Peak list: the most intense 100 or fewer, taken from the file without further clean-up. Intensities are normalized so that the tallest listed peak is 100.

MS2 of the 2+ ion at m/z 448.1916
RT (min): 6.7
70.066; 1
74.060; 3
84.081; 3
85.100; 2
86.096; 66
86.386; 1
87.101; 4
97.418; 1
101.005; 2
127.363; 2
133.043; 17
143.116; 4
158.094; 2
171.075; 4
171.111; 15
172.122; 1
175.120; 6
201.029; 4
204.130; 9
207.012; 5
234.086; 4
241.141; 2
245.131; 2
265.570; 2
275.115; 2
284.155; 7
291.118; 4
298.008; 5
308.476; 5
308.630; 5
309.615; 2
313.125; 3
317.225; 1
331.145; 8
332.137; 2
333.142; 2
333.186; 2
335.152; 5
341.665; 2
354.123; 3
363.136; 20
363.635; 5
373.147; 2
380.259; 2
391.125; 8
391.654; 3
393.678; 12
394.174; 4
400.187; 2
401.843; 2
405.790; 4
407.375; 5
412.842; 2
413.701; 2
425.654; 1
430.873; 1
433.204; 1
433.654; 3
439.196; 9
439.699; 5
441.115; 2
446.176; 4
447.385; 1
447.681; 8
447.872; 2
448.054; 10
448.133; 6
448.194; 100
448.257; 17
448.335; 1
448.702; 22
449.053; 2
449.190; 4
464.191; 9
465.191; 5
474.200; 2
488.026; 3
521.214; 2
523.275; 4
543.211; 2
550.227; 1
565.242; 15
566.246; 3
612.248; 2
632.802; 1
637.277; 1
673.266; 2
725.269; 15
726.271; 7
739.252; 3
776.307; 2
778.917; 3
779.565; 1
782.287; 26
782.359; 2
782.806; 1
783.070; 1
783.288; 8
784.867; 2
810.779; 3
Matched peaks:
y1 +R: 175.120
y2 +C(cam): 335.152
y3 +E: 464.191
y4 +T: 565.242
y5 +C(cam): 725.269
y5++: 363.136
y6 +G: 782.287
y6++: 391.654
b2 +LG: 171.111
b3 +C(cam): 331.145
y1-NH3: 158.094
y3-H2O: 446.176
a2: 143.116
precursor++: 448.194
immonium T: 74.060
immonium L/I: 86.096
immonium C(cam): 133.043
immonium L/I 13C: 87.101
y5++ 13C: 363.635
y3 13C: 465.191
y4 13C: 566.246
y5 13C: 726.271
Matches:
* LGC(cam)TEC(cam)R (confident, 99%)
Mods: carbamidomethylation on C3 and carbamidomethylation on C6
Calculated mass: 894.3688 Da
Bonds covered: 6 of 6
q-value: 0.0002
Measured neutral mass: 894.369 Da
Order not shown by the fragments: none

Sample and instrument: Sample organism: Morus alba. Experimental condition: material: suspension culture cells; extract: total protein, phenol extraction, tryptic digest. Cleaved with trypsin. These are CID spectra acquired on 6550 iFunnel Q-TOF LC/MS.